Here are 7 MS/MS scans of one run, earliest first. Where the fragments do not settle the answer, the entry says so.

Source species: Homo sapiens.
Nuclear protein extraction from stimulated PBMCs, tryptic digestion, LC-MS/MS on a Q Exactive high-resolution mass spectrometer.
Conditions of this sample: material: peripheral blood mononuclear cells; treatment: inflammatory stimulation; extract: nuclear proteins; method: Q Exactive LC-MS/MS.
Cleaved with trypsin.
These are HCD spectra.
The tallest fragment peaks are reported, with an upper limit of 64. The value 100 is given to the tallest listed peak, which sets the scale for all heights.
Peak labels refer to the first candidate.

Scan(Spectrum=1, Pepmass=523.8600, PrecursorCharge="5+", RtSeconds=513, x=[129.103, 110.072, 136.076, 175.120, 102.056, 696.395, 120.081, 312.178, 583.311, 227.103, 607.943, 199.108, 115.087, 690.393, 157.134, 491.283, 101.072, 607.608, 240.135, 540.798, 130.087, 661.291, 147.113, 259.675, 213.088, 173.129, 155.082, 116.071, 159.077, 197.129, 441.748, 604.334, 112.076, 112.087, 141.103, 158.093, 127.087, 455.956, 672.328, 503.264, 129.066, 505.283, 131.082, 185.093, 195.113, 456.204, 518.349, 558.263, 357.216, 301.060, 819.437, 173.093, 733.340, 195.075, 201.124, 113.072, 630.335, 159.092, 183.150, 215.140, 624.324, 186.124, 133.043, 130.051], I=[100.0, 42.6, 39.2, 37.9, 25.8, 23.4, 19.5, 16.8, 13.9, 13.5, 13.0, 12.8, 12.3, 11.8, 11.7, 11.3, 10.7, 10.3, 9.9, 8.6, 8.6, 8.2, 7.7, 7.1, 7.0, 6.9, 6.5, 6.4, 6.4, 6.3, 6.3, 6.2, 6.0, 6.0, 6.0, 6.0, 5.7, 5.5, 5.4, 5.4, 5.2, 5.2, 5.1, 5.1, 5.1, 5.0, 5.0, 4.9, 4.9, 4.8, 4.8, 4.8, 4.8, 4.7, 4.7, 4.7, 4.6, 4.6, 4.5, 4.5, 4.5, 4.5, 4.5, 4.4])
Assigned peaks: {"175.120": "y1 +R", "518.349": "y4 +SKK", "259.675": "y4^2+", "690.393": "y6 +GN(deam)", "819.437": "y7 +E", "733.340": "y13^2+", "607.608": "y16^3+ +PEE", "357.216": "b3 +KLD", "583.311": "b5 +PE", "696.395": "b6 +I", "158.093": "y1-NH3", "102.056": "immonium E", "112.087": "immonium R-NH3", "133.043": "immonium C(cam)", "607.943": "y16^3+ M+1"}
Top candidate: KLDPEIVPEEKDC(cam)GDAEGN(deam)SKKR
Certainty: very likely, 90%
Elemental formula: C108H179N31O42S | Monoisotopic mass: 2614.2545 Da | Matched intensity: 26% | Species: Homo sapiens

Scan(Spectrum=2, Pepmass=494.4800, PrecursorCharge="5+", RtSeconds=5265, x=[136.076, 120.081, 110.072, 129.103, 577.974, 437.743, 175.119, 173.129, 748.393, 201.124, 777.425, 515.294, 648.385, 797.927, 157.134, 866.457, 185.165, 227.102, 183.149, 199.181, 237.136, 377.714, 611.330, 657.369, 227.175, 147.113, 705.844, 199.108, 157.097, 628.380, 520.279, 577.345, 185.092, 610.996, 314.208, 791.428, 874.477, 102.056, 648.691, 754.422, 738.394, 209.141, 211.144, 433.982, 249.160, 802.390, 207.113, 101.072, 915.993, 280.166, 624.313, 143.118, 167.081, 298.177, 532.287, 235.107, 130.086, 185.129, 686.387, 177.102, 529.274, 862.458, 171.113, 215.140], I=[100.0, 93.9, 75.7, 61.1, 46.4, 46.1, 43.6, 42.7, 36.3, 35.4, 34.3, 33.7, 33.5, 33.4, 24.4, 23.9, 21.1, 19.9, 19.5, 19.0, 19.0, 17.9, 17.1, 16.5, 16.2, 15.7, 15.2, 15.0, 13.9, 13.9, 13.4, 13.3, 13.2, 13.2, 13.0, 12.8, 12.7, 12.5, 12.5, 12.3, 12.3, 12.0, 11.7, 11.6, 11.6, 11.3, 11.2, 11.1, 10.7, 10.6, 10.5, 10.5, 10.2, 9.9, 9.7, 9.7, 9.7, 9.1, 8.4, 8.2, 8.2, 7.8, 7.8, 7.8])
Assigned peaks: {"175.119": "y1 +R", "657.369": "y6", "754.422": "y7 +P", "377.714": "y7^2+", "748.393": "y13^2+", "797.927": "y14^2+ +V", "532.287": "y14^3+", "866.457": "y15^2+ +H", "577.974": "y15^3+", "915.993": "y16^2+ +V", "610.996": "y16^3+", "648.691": "y17^3+ +L", "686.387": "y18^3+ +L", "211.144": "b2 +LP", "298.177": "b3 +S", "280.166": "b3-H2O", "183.149": "a2", "314.208": "int. SLL", "101.072": "immonium Q", "102.056": "immonium E", "110.072": "immonium H", "611.330": "y16^3+ M+1"}
Top candidate: LPSLLLVHVC(cam)ARPEKPPGQVTR selected as M+1
Certainty: very likely, 90%
Elemental formula: C110H187N33O29S | Monoisotopic mass: 2466.3893 Da | Matched intensity: 34% | Species: Homo sapiens

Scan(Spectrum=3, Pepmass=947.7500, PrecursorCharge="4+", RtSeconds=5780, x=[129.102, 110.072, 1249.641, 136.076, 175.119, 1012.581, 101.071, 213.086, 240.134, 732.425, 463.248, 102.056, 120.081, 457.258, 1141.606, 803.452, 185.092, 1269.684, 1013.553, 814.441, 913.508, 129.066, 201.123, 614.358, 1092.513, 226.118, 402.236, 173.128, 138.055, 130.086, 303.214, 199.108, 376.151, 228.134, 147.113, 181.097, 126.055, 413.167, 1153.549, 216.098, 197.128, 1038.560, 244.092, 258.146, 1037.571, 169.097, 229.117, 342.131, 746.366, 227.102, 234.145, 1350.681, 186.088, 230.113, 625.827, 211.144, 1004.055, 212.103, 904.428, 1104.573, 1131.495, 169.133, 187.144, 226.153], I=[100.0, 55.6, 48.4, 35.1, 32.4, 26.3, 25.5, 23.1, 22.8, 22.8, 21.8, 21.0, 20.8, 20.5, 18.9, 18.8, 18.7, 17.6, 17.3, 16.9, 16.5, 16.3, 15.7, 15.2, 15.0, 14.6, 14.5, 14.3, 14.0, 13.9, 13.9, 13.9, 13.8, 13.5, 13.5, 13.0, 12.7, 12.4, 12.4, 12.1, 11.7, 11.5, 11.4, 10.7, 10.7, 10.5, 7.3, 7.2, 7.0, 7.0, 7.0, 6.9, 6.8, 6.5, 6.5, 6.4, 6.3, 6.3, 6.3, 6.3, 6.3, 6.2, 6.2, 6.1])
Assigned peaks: {"147.113": "y1 +K", "463.248": "y4 +STQ", "732.425": "y7 +GLV", "803.452": "y8 +A", "402.236": "y8^2+", "1037.571": "y10 +YA", "1249.641": "y12 +PD", "1350.681": "y13 +T", "614.358": "b5", "814.441": "b7 +AE", "913.508": "b8 +V", "457.258": "b8^2+", "1012.581": "b9 +V", "1141.606": "b10 +E", "1269.684": "b23^2+", "129.102": "y1-H2O", "130.086": "y1-NH3", "258.146": "y2-NH3", "1004.055": "b18-NH3^2+", "376.151": "int. PDY", "101.071": "immonium Q", "102.056": "immonium E", "136.076": "immonium Y"}
Top candidate: RKTLDAEVVEKPAKEETVVENATPDYAAGLVSTQK selected as M+1
Certainty: very likely, 90%
Elemental formula: C164H272N44O58 | Monoisotopic mass: 3785.9687 Da | Matched intensity: 49% | Species: Homo sapiens

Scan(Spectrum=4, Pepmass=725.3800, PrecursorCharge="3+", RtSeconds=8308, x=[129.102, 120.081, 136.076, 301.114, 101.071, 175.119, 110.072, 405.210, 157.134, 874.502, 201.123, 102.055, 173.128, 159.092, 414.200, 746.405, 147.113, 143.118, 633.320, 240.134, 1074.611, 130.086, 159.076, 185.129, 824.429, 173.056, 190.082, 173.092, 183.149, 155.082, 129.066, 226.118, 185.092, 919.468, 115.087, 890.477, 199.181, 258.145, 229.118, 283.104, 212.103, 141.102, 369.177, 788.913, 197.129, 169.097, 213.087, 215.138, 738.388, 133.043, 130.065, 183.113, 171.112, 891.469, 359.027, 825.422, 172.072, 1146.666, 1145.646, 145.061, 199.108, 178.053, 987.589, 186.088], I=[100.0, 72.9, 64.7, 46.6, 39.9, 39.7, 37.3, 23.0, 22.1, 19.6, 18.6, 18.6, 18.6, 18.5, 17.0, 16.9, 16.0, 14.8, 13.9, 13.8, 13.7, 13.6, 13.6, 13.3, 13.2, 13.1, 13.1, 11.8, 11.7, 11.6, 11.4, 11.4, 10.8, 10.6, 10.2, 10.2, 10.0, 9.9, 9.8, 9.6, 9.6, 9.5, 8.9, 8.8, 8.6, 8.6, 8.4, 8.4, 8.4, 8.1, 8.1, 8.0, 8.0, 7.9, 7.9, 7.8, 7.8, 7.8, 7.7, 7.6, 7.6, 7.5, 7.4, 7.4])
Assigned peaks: {"175.119": "y1 +R", "405.210": "y3 +TE", "633.320": "y5 +LD", "746.405": "y6 +I", "874.502": "y7 +K", "987.589": "y8 +I", "1074.611": "y9 +S", "1145.646": "y10 +A", "738.388": "y14^2+", "788.913": "y15^2+ +T", "824.429": "y16^2+ +A", "173.056": "b2 +DG", "301.114": "b3 +Q", "414.200": "b4 +L", "283.104": "b3-H2O", "145.061": "a2", "101.071": "immonium Q", "102.055": "immonium E"}
Top candidate: DGQLIATGSADASIKILDTER
Certainty: near certain, 99%
Elemental formula: C91H156N26O35 | Monoisotopic mass: 2173.1226 Da | Matched intensity: 31% | Species: Homo sapiens

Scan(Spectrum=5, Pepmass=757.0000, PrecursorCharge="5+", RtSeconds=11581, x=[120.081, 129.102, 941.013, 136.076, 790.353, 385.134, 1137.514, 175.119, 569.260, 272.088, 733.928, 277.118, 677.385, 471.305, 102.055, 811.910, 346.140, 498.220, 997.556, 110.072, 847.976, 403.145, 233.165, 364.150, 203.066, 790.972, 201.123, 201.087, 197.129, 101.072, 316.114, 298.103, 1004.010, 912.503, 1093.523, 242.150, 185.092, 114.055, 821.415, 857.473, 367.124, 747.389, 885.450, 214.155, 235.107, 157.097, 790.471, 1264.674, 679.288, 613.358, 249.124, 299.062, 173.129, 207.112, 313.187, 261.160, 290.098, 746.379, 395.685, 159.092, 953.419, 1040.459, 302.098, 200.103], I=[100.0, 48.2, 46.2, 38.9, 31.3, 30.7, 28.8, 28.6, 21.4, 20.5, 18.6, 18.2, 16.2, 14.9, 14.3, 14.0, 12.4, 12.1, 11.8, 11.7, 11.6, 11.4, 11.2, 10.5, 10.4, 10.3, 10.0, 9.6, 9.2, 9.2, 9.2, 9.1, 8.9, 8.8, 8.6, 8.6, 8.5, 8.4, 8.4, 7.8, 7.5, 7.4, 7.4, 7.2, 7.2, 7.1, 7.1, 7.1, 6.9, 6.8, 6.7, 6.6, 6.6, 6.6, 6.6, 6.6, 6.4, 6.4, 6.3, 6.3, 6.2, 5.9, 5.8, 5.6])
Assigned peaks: {"175.119": "y1 +R", "471.305": "y4 +PAK", "613.358": "y10^2+", "677.385": "y11^2+ +Q", "733.928": "y12^2+ +L", "790.471": "y13^2+ +L", "847.976": "y14^2+ +D", "912.503": "y15^2+ +E", "941.013": "y16^2+ +G", "997.556": "y17^2+ +L", "242.150": "b2 +QL", "313.187": "b3 +A", "747.389": "b15-H2O^2+", "811.910": "b16-H2O^2+", "885.450": "b17-H2O^2+", "101.072": "a1", "214.155": "a2", "302.098": "int. GED", "102.055": "immonium E", "120.081": "immonium F", "790.972": "y13^2+ M+1"}
Top candidate: QLAQTGSLGRTPETAEFLGEDLLQVEQRLEPAKR
Certainty: very likely, 90%
Elemental formula: C163H270N48O55 | Monoisotopic mass: 3779.9806 Da | Matched intensity: 41% | Species: Homo sapiens

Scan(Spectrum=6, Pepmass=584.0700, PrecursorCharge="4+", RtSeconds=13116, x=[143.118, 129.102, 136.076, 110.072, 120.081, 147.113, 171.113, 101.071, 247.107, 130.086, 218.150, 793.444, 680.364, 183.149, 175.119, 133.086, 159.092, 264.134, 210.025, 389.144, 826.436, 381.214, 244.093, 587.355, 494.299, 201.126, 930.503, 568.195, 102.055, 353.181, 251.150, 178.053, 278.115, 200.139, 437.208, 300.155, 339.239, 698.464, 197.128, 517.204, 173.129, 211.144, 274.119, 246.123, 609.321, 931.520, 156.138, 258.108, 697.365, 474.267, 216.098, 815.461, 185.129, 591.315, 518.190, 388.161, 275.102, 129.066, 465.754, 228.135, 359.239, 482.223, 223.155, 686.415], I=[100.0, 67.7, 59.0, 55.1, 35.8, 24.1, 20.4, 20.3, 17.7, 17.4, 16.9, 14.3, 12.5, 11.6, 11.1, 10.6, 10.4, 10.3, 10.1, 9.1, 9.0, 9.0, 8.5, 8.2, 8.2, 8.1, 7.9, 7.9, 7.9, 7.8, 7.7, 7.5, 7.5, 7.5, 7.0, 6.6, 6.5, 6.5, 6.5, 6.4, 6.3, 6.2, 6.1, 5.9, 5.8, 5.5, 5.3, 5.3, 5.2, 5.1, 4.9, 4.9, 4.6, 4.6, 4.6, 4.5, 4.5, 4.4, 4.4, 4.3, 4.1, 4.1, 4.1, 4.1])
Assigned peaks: {"147.113": "y1 +K", "218.150": "y2 +A", "381.214": "y3 +Y", "494.299": "y4 +I", "609.321": "y5 +D", "680.364": "y6 +A", "793.444": "y7 +L", "930.503": "y8 +H", "465.754": "y8^2+", "171.113": "b2 +AV", "300.155": "b3 +Q(deam)", "129.102": "y1-H2O", "130.086": "y1-NH3", "200.139": "y2-H2O", "201.126": "y2-NH3", "591.315": "y5-H2O", "143.118": "a2", "183.149": "int. PL-CO", "185.129": "int. LA", "211.144": "int. PL", "216.098": "int. NE-CO", "223.155": "int. LH-CO", "244.093": "int. NE", "251.150": "int. LH", "278.115": "int. YN", "339.239": "int. PLK", "698.464": "int. PLKVFL", "102.055": "immonium E", "110.072": "immonium H", "120.081": "immonium F", "136.076": "immonium Y"}
Top candidate: AVQ(deam)YNEPLKVFLHLADIYAK
Certainty: likely, 70%
Other candidates: AVQYN(deam)EPLKVFLHLADIYAK, long shot, 25%
Same sequence; the site is what is uncertain.
Species: Homo sapiens

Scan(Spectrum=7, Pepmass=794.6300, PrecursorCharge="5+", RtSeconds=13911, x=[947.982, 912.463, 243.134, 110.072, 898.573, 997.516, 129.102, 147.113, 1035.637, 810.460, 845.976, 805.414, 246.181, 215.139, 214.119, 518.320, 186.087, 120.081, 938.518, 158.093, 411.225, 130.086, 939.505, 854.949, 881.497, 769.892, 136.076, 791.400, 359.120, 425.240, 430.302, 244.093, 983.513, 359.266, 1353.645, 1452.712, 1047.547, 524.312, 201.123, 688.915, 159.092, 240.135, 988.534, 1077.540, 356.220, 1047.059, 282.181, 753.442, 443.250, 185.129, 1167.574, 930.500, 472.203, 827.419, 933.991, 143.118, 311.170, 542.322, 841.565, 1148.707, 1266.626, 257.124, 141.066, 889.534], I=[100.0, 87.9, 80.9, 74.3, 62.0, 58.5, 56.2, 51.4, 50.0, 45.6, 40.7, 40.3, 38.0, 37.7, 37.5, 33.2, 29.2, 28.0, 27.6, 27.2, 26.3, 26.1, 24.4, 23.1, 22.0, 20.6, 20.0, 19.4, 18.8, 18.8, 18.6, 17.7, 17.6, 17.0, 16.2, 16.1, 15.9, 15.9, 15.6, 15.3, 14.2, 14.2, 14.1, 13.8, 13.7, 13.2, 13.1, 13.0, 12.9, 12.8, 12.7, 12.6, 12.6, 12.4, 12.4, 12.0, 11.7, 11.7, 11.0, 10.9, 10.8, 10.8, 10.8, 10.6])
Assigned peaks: {"147.113": "y1 +K", "246.181": "y2 +V", "359.266": "y3 +L", "430.302": "y4 +A", "898.573": "y10", "1035.637": "y11 +H", "518.320": "y11^2+", "1148.707": "y12 +L", "688.915": "y14^2+ +DL", "753.442": "y15^2+ +E", "810.460": "y16^2+ +N", "845.976": "y17^2+ +A", "881.497": "y18^2+ +A", "938.518": "y19^2+ +N", "243.134": "b2 +IE", "356.220": "b3 +L", "443.250": "b4 +S", "542.322": "b5 +V", "769.892": "b13^2+", "805.414": "b14^2+ +A", "854.949": "b15^2+ +V", "912.463": "b16^2+ +D", "947.982": "b17^2+ +A", "997.516": "b18^2+ +V", "1047.059": "b19^2+ +V", "129.102": "y1-H2O", "130.086": "y1-NH3", "425.240": "b4-H2O", "524.312": "b5-H2O", "215.139": "a2", "158.093": "int. NA-CO", "185.129": "int. LA", "186.087": "int. NA", "201.123": "int. LS", "214.119": "int. VN", "244.093": "int. NE", "257.124": "int. NAA", "359.120": "int. NED", "472.203": "int. NEDL", "110.072": "immonium H", "159.092": "immonium W"}
Top candidate: IELSVWKDDLTTHAVDAVVNAANEDLLHGGGLALALVK selected as M+1
Certainty: very likely, 90%
Elemental formula: C177H287N47O56 | Monoisotopic mass: 3967.1055 Da | Matched intensity: 79% | Species: Homo sapiens